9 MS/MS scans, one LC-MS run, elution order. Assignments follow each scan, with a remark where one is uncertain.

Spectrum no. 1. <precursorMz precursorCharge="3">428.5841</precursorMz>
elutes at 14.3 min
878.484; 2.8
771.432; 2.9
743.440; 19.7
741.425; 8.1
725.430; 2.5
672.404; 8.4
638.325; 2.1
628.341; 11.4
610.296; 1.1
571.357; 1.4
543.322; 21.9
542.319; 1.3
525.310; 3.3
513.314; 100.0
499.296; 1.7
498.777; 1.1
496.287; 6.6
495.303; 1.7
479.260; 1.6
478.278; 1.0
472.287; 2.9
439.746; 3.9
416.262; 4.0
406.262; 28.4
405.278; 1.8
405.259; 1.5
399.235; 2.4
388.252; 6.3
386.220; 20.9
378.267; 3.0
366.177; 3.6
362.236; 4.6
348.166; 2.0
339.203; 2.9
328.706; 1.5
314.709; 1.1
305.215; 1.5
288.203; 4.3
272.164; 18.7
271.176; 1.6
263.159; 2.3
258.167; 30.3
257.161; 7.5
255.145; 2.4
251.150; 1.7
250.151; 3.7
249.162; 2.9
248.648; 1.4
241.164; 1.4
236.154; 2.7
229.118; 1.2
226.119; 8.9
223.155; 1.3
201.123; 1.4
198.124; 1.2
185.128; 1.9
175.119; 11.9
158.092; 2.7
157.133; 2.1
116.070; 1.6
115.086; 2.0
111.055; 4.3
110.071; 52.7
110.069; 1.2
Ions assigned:
- y4, 513.314
- imm. H, 110.071
- b1, 406.262
- b2, 543.322
- b4++, 386.220
- a4, 743.440
- b2++, 272.164
- y1, 175.119
- y5, 628.341
- PQ internal, 226.119
- y6, 741.425
- y4++, 257.161
- y4-NH3, 496.287
- y2, 288.203
- y3, 416.262
- y7++, 439.746
- HLD internal, 366.177
- b2-H2O, 525.310
- a1, 378.267
- b4, 771.432
- PQL internal, 339.203
- y7, 878.484
- y1-NH3, 158.092
- y3-NH3, 399.235
- b2-H2O++, 263.159
- HL internal, 251.150
- y4-H2O, 495.303
- y2-NH3, 271.176
- b3++, 328.706
- intact tag, 305.215
- y4-NH3++, 248.648
- LD-CO internal, 201.123
- HL-CO internal, 223.155
- PQ-CO internal, 198.124
- LD internal, 229.118
- b6++, 498.777
Interpretation: (+304.21)-THLDPQLR
Confidence: 99%
Also possible: none found
Mods: a TMTpro tag on the N-terminus | Explained intensity: 79%

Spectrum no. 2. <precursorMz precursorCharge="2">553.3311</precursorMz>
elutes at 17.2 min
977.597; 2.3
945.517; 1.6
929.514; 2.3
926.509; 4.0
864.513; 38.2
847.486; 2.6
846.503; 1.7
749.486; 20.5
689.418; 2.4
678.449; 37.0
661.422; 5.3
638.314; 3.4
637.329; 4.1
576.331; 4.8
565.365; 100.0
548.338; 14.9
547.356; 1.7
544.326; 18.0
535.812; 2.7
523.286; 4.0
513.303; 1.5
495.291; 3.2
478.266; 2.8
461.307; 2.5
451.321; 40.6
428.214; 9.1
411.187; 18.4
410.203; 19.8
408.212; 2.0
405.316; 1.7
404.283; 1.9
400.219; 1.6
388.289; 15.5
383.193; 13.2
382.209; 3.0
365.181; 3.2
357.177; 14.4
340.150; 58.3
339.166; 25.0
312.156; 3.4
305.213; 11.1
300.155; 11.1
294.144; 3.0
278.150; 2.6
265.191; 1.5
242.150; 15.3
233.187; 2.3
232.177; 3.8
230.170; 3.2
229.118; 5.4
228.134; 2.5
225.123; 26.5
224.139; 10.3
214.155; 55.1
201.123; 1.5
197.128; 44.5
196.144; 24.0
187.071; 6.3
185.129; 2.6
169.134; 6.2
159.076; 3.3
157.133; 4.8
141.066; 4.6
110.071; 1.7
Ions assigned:
- y2, 565.365
- b3-NH3, 340.150
- a2, 214.155
- y1, 451.321
- y5, 864.513
- y3, 678.449
- b2-NH3, 225.123
- b3-H2O, 339.166
- y4, 749.486
- b4-H2O, 410.203
- b4-NH3, 411.187
- precursor-H2O++, 544.326
- b2, 242.150
- y2-NH3, 548.338
- b3, 357.177
- LDA internal, 300.155
- intact tag, 305.213
- b2-H2O, 224.139
- b4, 428.214
- DA internal, 187.071
- LD internal, 229.118
- y3-NH3, 661.422
- AL-CO internal, 157.133
- b6-H2O, 637.329
- b5-H2O, 523.286
- b6-NH3, 638.314
- DA-CO internal, 159.076
- y5-NH3, 847.486
- AL internal, 185.129
- LN internal, 228.134
- y6, 977.597
- y5-H2O, 846.503
- y2-H2O, 547.356
- a4, 400.219
- LD-CO internal, 201.123
Interpretation: QLDALNK(+304.21)
Confidence: 98%
Also possible: none found
Mods: a TMTpro tag on K7 | Explained intensity: 78%

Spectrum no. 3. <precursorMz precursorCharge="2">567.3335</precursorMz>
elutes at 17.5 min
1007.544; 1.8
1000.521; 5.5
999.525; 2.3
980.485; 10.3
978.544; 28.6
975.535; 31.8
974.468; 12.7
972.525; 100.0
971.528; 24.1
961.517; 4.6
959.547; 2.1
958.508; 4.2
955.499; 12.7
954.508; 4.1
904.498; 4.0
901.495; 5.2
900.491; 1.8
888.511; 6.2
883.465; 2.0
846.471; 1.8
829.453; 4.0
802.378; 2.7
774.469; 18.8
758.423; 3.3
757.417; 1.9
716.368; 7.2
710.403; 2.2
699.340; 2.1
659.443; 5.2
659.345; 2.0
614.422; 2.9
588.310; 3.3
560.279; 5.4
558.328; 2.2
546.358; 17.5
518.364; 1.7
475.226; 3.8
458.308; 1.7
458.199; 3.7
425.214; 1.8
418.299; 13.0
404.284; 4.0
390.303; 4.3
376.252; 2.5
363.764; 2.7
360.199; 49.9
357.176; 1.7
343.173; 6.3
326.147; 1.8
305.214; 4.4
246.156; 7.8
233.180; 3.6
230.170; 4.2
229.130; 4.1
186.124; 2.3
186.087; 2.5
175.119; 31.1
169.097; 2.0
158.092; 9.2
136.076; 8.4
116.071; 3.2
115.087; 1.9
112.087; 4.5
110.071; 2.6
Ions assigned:
- y3, 360.199
- y1, 175.119
- b4, 774.469
- b2, 546.358
- b1, 418.299
- y1-NH3, 158.092
- y2, 246.156
- y6, 716.368
- y3-NH3, 343.173
- b5, 888.511
- b3, 659.443
- imm. R-NH3, 112.087
- intact tag, 305.214
- a1, 390.303
- y2-NH3, 229.130
- y4, 475.226
- y4-NH3, 458.199
- y5, 588.310
- precursor-H2O++, 558.328
- b6, 959.547
- y6-NH3, 699.340
- a2, 518.364
- QID internal, 357.176
Interpretation: (+304.21)-LQIDNAR
Confidence: 99%
Also possible: none found
Mods: a TMTpro tag on the N-terminus | Explained intensity: 39%

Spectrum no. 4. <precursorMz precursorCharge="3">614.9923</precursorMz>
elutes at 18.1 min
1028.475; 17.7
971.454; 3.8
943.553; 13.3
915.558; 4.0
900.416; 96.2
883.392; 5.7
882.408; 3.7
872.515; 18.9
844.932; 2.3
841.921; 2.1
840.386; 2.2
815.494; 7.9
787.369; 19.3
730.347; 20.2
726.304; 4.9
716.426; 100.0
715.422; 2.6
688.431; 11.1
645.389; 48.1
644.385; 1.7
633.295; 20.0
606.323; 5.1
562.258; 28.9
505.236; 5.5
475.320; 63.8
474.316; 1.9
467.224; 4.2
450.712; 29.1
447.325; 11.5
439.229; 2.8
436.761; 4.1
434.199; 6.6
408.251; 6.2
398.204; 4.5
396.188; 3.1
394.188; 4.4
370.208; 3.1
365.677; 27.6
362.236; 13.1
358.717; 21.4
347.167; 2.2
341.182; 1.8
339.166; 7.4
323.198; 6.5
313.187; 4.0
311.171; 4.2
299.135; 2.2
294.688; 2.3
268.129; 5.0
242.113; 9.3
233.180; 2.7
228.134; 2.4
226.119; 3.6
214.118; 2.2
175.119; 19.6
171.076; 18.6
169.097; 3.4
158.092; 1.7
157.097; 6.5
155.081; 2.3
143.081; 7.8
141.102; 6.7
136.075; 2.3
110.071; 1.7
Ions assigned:
- b5, 716.426
- y10, 900.416
- b2, 475.320
- b4, 645.389
- y10++, 450.712
- y6, 562.258
- y8++, 365.677
- y8, 730.347
- y7, 633.295
- y1, 175.119
- y9, 787.369
- b7, 872.515
- P(+15.99)G internal, 171.076
- y12, 1028.475
- b8, 943.553
- b1, 362.236
- a2, 447.325
- a5, 688.431
- P(+15.99)GA internal, 242.113
- b6, 815.494
- P(+15.99)G-CO internal, 143.081
- AP(+15.99)GP internal, 339.166
- PA-CO internal, 141.102
- y4, 434.199
- VG internal, 157.097
- y10-NH3, 883.392
- y5, 505.236
- P(+15.99)GP internal, 268.129
- P(+15.99)GAVG internal, 398.204
- y9++, 394.188
- P(+15.99)GPAGA internal, 467.224
- a8, 915.558
- y11, 971.454
- y10-H2O, 882.408
- GPA internal, 226.119
- PA internal, 169.097
- P(+15.99)GPAG internal, 396.188
- GAV internal, 228.134
- GP internal, 155.081
- y3, 347.167
- GAP(+15.99)G internal, 299.135
- P(+15.99)GAV internal, 341.182
- y1-NH3, 158.092
Interpretation: (+304.21)-GIP(+15.99)GAVGAP(+15.99)GPAGASGDR
Confidence: 75%
Also possible: none found

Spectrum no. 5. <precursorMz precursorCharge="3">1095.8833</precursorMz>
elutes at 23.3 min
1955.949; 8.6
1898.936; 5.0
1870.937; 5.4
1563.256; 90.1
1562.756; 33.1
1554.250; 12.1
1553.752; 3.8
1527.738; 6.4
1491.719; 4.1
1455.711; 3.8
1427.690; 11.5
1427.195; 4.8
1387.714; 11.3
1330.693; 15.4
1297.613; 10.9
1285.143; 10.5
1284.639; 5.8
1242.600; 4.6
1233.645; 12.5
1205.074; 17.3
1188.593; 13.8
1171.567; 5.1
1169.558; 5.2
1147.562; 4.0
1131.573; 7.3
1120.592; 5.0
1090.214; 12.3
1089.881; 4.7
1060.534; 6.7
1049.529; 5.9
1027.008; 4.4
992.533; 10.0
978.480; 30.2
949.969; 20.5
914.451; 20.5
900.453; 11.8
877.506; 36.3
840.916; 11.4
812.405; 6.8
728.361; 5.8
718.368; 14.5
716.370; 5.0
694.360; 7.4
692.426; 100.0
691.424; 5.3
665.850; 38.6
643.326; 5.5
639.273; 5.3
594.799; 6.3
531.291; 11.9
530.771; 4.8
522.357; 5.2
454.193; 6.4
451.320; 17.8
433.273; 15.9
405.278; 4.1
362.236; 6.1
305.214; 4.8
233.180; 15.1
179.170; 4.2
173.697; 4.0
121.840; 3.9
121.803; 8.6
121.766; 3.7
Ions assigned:
- y4, 692.426
- y11++, 665.850
- y6, 877.506
- b19++, 978.480
- b18++, 949.969
- b17++, 914.451
- y1, 451.320
- b24++, 1205.074
- b2, 433.273
- y11, 1330.693
- b5, 718.368
- b10, 1188.593
- y10, 1233.645
- precursor-NH3+++, 1090.214
- y28++ isotope, 1427.690
- b16++, 840.916
- y12, 1387.714
- b26++, 1297.613
- y25++ isotope, 1285.143
- y7, 992.533
- b19, 1955.949
- y12++, 694.360
- b9, 1131.573
- b15++, 812.405
- b8, 1060.534
- PP(+15.99)GAD internal, 454.193
- b10++, 594.799
- b1, 362.236
- y20++, 1049.529
- y25++, 1284.639
- b13++, 728.361
- b11++, 643.326
- y18-NH3, 1870.937
- y2, 522.357
- y23-NH3++, 1169.558
- b10-NH3, 1171.567
- b18, 1898.936
- y9, 1120.592
- intact tag, 305.214
- b8++, 530.771
- y28++, 1427.195
- precursor-H2O+++, 1089.881
- b20++, 1027.008
- a2, 405.278
- b23++, 1147.562
- b13, 1455.711
Interpretation: (+304.21)-GAP(+15.99)GDRGEAGPP(+15.99)GPAGFAGPP(+15.99)GADGQP(+15.99)GAK(+304.21)
Confidence: 70%
Also possible: none found

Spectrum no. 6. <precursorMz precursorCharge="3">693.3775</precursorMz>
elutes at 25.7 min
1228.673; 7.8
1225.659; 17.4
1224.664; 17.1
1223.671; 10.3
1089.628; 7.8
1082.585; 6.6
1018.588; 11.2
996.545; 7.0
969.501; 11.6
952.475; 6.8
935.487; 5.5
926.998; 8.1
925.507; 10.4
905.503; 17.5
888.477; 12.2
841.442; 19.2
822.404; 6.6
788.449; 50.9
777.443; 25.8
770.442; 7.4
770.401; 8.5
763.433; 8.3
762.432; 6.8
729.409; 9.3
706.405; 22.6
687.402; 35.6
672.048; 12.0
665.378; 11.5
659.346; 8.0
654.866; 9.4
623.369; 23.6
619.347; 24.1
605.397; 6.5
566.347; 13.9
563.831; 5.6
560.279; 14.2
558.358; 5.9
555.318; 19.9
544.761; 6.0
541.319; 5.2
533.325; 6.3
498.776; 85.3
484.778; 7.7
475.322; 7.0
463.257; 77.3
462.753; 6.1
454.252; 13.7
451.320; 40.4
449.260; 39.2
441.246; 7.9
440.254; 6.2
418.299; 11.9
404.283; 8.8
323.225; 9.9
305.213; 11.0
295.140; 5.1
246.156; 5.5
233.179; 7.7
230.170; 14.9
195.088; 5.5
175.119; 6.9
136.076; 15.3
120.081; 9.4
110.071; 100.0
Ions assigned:
- imm. H, 110.071
- b7++, 498.776
- b6++, 463.257
- b5, 788.449
- y1, 451.320
- b4, 687.402
- y5-CH4SO, 777.443
- b9++, 619.347
- y3, 623.369
- y4-CH4SO, 706.405
- b8++, 555.318
- y5, 841.442
- y6-CH4SO, 905.503
- y2, 566.347
- b6-H2O++, 454.252
- precursor-CH4SO+++, 672.048
- b1, 418.299
- y6, 969.501
- y7-CH4SO, 1018.588
- intact tag, 305.213
- b6, 925.507
- b10++, 654.866
- y4, 770.401
- y8-CH4SO, 1089.628
- b5-H2O, 770.442
- b7, 996.545
- b2, 475.322
- y6-NH3, 952.475
- y7, 1082.585
- y13-NH3++, 822.404
Interpretation: (+304.21)-IGPDTHAIQAM(+15.99)GDK(+304.21)
Confidence: 99%
Also possible: none found
Mods: a TMTpro tag on the N-terminus, oxidation on M11 and a TMTpro tag on K14 | Explained intensity: 68%

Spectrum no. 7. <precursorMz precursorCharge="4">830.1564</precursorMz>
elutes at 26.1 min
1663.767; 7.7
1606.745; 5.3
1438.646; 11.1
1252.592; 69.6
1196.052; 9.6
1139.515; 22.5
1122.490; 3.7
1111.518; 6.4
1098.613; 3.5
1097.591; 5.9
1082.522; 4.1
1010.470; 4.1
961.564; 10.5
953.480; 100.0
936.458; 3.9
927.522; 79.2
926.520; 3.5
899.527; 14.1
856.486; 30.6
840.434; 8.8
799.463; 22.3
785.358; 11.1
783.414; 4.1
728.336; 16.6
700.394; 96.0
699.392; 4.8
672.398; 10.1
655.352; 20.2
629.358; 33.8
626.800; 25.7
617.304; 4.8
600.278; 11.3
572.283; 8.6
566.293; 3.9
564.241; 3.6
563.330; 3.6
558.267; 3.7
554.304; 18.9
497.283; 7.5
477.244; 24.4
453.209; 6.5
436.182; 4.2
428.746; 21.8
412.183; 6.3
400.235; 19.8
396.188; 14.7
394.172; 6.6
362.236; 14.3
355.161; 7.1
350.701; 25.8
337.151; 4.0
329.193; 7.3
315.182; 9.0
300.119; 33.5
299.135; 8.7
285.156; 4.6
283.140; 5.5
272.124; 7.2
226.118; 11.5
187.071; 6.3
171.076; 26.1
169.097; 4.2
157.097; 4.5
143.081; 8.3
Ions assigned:
- y10, 953.480
- b5, 700.394
- b8, 927.522
- y13, 1252.592
- b4, 629.358
- GEP(+15.99) internal, 300.119
- b7, 856.486
- P(+15.99)G internal, 171.076
- y13++, 626.800
- y10++, 477.244
- b6, 799.463
- y7, 655.352
- y6, 554.304
- P(+15.99)GPQ internal, 396.188
- b1, 362.236
- a8, 899.527
- PQ internal, 226.118
- P(+15.99)GPQGF internal, 600.278
- y15, 1438.646
- a5, 672.398
- y25++, 1196.052
- y9, 840.434
- P(+15.99)GQ internal, 299.135
- P(+15.99)G-CO internal, 143.081
- y18, 1663.767
- y5, 497.283
- y3, 329.193
- PAGE internal, 355.161
- P(+15.99)GPQG internal, 453.209
- GE internal, 187.071
- b10, 1097.591
- GPQ internal, 283.140
- y17, 1606.745
- GAVG internal, 285.156
- VG internal, 157.097
- PA internal, 169.097
- y11, 1082.522
- y8, 783.414
- y10-NH3, 936.458
- PQGFQ internal, 558.267
Interpretation: (+304.21)-GPP(+15.99)GAVGAP(+15.99)GPQGFQGPAGEP(+15.99)GEP(+15.99)GQTGPAGPR
Confidence: 70%
Also possible: none found

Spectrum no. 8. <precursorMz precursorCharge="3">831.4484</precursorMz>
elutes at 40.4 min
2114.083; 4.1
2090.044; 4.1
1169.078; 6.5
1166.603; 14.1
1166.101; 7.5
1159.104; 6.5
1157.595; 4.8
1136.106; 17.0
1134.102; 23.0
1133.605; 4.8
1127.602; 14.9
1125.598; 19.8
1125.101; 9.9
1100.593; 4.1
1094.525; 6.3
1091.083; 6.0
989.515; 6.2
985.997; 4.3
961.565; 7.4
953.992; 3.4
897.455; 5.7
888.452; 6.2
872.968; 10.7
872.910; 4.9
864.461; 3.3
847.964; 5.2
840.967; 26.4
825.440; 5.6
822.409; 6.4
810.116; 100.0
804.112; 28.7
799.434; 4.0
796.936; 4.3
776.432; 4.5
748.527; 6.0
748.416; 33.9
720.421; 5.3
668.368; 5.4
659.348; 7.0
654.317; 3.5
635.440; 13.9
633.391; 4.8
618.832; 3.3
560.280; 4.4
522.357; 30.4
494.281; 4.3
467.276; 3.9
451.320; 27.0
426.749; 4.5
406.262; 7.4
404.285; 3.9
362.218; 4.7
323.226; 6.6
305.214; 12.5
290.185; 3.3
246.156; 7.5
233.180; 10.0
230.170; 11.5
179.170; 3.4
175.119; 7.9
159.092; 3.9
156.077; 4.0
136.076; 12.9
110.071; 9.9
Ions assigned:
- b4, 748.416
- y2, 522.357
- y1, 451.320
- y3, 635.440
- imm. Y, 136.076
- intact tag, 305.214
- y11++, 872.968
- b1, 406.262
- y4, 748.527
- precursor-H2O+++, 825.440
- a4, 720.421
- b11++, 872.910
- b3, 633.391
- b13++, 985.997
- b8-NH3++, 654.317
- y11-NH3++, 864.461
Interpretation: (+304.21)-TLNDM(+31.99)RQEYEQLIAK(+304.21)
Confidence: 85%
Also possible: none found
Mods: a TMTpro tag on the N-terminus, dioxidation on M5 and a TMTpro tag on K15 | Explained intensity: 28%

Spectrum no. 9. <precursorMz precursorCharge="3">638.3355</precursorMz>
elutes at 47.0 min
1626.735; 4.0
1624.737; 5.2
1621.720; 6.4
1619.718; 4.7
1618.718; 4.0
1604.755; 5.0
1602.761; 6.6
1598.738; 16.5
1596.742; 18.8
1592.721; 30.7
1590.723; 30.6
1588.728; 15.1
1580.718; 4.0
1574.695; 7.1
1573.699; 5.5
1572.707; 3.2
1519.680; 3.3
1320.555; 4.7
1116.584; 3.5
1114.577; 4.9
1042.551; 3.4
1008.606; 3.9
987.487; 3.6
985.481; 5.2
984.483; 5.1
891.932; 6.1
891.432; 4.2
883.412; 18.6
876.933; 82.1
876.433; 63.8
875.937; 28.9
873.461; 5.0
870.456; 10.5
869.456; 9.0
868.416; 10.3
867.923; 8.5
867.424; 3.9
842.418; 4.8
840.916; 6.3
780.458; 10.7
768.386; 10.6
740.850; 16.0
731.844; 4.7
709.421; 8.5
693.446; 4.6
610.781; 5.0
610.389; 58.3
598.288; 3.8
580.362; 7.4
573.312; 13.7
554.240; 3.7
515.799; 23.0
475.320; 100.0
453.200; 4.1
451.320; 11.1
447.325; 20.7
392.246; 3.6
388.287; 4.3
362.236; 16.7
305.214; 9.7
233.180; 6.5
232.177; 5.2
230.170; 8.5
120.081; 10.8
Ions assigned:
- y7++, 573.312
- y1, 451.320
- imm. F, 120.081
- b4, 768.386
- intact tag, 305.214
- y2, 580.362
- y3, 693.446
- y6, 1008.606
- b1, 392.246
Interpretation: (+304.21)-SFNDDAMLIEK(+304.21) with a sodium ion in place of a proton (+21.982 Da); the site is not settled
Confidence: 40%
Also possible: none found

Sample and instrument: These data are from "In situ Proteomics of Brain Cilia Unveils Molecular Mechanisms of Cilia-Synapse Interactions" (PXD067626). Species of origin: Mus musculus. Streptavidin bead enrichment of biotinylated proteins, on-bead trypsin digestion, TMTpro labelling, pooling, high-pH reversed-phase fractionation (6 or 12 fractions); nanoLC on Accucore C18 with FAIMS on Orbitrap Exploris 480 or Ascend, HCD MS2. Recorded for this sample: extract: streptavidin-enriched biotinylated proteins; fraction: fraction 4. Protease used: trypsin. Precursor fragmentation: HCD.